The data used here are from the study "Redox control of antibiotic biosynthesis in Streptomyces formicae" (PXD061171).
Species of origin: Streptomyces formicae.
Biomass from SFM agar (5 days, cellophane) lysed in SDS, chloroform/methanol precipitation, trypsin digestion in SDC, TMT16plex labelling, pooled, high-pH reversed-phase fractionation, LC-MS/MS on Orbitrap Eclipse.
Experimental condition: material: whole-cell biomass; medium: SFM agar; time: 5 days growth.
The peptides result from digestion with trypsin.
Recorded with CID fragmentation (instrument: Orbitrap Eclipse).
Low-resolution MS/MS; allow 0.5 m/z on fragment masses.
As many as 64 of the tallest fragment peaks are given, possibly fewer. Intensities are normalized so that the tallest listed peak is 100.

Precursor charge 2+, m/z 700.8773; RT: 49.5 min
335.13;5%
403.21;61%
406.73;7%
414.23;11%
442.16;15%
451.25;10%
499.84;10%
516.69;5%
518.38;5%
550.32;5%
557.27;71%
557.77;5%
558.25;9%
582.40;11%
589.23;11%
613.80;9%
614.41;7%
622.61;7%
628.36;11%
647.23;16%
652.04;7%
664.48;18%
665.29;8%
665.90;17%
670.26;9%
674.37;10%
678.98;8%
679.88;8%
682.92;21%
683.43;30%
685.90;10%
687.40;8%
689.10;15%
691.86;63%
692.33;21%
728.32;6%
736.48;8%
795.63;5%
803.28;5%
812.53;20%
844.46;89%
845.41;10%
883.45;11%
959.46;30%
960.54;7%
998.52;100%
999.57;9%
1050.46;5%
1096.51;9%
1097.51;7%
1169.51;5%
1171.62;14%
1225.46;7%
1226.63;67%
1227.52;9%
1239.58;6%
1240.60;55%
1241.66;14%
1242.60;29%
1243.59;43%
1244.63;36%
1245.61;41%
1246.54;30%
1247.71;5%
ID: [TMTpro]-HDAALADLDR
Assignment confidence: 99%
PTMs: a TMTpro tag on the N-terminus; Formula: C53[13C]7H98N16[15N]2O20; Theoretical neutral mass: 1399.7380 Da; Intensity explained: 51%; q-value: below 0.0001; Organism: Streptomyces formicae; Neutral mass: 1399.740 Da; Order not fixed by the main ion series: A4-L5, L8-D9
Peak assignments:
ion	m/z
b7	998.52
y8	844.46
b2	557.27
b9	1226.63
p-H2O^2+	691.86
y3	403.21
y9	959.46
b5	812.53
b1 or b6^2+	442.16
b3	628.36
b6	883.45
y5	589.23
a1	414.23
y8 iso1	845.41
b7^2+	499.84
b7 iso1	999.57
b9^2+	613.80
b9 iso1	1227.52
b5^2+	406.73
y9 iso1	960.54
y4	518.38